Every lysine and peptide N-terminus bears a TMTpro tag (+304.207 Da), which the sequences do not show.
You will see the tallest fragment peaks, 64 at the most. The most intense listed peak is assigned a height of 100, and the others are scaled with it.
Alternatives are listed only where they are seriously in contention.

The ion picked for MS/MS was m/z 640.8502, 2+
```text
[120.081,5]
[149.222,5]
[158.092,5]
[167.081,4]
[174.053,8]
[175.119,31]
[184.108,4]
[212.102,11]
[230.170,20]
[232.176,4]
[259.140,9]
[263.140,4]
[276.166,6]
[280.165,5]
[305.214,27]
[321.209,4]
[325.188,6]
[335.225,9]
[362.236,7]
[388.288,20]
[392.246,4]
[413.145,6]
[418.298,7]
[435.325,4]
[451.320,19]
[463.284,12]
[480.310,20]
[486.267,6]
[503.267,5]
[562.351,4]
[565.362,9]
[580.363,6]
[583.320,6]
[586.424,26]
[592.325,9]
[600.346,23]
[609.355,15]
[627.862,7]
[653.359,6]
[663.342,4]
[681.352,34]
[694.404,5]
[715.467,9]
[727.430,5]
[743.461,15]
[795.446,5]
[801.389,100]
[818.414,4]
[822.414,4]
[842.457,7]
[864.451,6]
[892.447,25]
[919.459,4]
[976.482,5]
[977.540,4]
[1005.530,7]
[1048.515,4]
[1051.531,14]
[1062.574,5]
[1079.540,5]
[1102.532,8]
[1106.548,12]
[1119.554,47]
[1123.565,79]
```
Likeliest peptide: GTW(diox)PNITR
Estimated probability: 90%
Other contenders: none
From protein: Putative mitochondrial transporter UCP3 (Ucp3, P56501); Residues: 177-184; Protein's organism: Mus musculus; Neutral mass: 1279.686 Da; Residues whose order the peaks leave open: P4-N5
Peak labels: 158.092 y1-NH3; 175.119 y1; 259.140 y2-NH3; 276.166 y2; 305.214 intact tag; 325.188 PNI internal; 362.236 b1; 463.284 b2; 486.267 y4-NH3; 583.320 y5-NH3; 600.346 y5; 653.359 a3; 663.342 b3-H2O; 681.352 b3; 801.389 y6-NH3; 818.414 y6; 864.451 a5; 892.447 b5; 919.459 y7; 977.540 a6; 1005.530 b6

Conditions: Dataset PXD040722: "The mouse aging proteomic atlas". The origin of the sample is Mus musculus. Sample conditions: strain: C57BL/6J; genotype: wild type; mixed in run: ages 6, 15, 24 and 30 months. Peptides were produced with trypsin as the protease. Tandem mass spectra were obtained on Orbitrap Fusion Lumos.